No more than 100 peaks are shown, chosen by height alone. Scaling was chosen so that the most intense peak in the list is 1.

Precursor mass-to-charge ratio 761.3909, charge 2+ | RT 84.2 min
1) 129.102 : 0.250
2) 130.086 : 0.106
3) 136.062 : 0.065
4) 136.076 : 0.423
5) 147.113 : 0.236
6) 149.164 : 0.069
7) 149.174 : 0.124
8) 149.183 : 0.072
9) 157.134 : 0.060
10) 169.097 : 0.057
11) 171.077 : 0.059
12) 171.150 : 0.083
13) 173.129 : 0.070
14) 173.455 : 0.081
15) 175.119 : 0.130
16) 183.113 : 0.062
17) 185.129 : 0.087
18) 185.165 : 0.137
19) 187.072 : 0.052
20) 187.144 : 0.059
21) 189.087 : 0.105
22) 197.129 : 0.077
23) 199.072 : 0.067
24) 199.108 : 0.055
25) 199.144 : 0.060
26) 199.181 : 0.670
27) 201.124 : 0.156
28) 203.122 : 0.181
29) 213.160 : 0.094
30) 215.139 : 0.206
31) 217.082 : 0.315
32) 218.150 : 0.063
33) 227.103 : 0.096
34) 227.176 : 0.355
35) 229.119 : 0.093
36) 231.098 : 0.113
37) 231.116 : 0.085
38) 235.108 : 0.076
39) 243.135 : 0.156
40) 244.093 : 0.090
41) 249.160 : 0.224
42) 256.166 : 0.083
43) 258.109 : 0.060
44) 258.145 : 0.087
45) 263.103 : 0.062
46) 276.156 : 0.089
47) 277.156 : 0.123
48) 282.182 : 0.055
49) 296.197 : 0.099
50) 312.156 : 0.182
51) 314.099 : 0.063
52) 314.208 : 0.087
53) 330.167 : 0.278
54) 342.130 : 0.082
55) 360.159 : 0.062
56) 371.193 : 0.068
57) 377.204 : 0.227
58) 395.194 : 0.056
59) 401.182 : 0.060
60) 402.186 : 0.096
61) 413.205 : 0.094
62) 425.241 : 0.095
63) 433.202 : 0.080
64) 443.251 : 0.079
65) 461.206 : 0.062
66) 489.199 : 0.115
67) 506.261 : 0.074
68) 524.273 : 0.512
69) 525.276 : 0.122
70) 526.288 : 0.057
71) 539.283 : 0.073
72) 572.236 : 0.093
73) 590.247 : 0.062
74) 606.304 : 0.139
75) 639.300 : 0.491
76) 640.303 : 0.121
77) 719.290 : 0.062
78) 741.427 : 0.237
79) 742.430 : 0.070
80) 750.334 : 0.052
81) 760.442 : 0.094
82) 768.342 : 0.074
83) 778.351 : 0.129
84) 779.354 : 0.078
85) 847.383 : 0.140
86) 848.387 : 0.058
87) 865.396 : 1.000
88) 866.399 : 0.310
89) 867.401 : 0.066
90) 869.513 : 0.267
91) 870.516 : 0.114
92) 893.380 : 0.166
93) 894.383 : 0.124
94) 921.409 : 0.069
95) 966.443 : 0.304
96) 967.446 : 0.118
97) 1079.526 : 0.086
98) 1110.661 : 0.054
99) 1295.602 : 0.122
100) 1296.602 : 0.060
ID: LLSELTPEN(deam)FTEK (very high, 99%)
Share of listed intensity explained: 51% | Backbone bonds with an ion: 11 of 12 | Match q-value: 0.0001 | Species: Fusobacterium nucleatum | Measured neutral mass: 1520.767 Da
Interpreted peaks:
865.396: y7
199.181: a2
524.273: y4
639.300: y5
227.176: b2
866.399: y7 iso1
966.443: y8
330.167: int(LSE)
129.102: y1-H2O
147.113: y1
377.204: y3
312.156: int(LSE-H2O)
847.383: y7-H2O
525.276: y4 iso1
1295.602: y11
640.303: y5 iso1
967.446: y8 iso1
489.199: int(PEN(deam)F)
130.086: y1-NH3
296.197: b3-H2O
425.241: b4-H2O
276.156: y2
314.208: b3
258.145: y2-H2O
1079.526: y9
342.130: int(PEN(deam))
433.202: y7 2+
443.251: b4
506.261: y4-H2O
768.342: y6
867.401: y7 iso2
590.247: int(PEN(deam)FT)
719.290: int(PEN(deam)FTE)
1296.602: y11 iso1
848.387: y7-H2O iso1
750.334: y6-H2O

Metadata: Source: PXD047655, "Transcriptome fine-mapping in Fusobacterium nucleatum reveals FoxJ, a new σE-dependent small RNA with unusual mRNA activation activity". Origin (species): Fusobacterium nucleatum subsp. nucleatum ATCC 23726. The digest was prepared with trypsin. Tandem mass spectra were obtained on Orbitrap Fusion by means of HCD fragmentation.